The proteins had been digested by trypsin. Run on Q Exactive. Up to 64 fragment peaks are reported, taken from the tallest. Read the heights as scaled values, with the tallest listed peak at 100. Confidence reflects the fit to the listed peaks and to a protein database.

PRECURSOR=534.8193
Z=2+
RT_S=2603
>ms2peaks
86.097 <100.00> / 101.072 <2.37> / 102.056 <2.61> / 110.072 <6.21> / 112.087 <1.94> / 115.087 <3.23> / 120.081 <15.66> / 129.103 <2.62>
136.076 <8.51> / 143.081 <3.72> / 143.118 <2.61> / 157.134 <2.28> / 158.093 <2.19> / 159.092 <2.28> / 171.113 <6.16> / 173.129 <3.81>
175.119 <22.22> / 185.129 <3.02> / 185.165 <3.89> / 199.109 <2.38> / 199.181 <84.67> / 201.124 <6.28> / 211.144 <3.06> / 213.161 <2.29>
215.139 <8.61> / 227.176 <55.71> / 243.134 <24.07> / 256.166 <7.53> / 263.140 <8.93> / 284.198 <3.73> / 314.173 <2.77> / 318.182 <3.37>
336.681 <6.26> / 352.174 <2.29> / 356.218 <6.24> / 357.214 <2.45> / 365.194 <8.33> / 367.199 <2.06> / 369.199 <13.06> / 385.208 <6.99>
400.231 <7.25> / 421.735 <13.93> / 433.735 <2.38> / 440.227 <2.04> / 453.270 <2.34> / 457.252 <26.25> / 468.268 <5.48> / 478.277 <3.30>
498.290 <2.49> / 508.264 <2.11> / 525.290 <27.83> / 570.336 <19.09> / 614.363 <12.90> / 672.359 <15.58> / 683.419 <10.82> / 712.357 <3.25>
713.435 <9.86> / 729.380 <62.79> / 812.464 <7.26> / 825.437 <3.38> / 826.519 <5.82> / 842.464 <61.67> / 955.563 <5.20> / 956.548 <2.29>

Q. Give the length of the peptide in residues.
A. It has 10 residues.

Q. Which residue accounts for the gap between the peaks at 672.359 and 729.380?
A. Here the gap is 57.021, a match for glycine (G) with its residue mass of 57.021.

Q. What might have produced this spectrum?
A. LLLGFGVGHR, 99%

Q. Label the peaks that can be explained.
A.
86.10  imm L/I
110.07  imm H
112.09  imm R-NH3
120.08  imm F
143.12  internal LG-CO
158.09  y(1)-NH3
171.11  internal LG
175.12  y(1)
199.18  a(2)
227.18  b(2)
284.20  internal LLG
318.18  internal LGF
336.68  y(6)++
352.17  y(3)-NH3
365.19  y(7)++
369.20  y(3)
421.74  y(8)++
468.27  y(4)
478.28  y(9)++
508.26  y(5)-NH3
525.29  y(5)
672.36  y(6)
712.36  y(7)-NH3
729.38  y(7)
825.44  y(8)-NH3
842.46  y(8)

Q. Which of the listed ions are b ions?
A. b2.

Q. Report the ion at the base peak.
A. m/z 86.097 = imm L/I; the immonium ion of leucine or isoleucine.

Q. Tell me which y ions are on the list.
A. y1, y3, y4, y5, y6, y7, y8 and y9.

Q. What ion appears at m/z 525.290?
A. m/z 525.290 is y(5): the last 5 residues (GVGHR), charge 1+.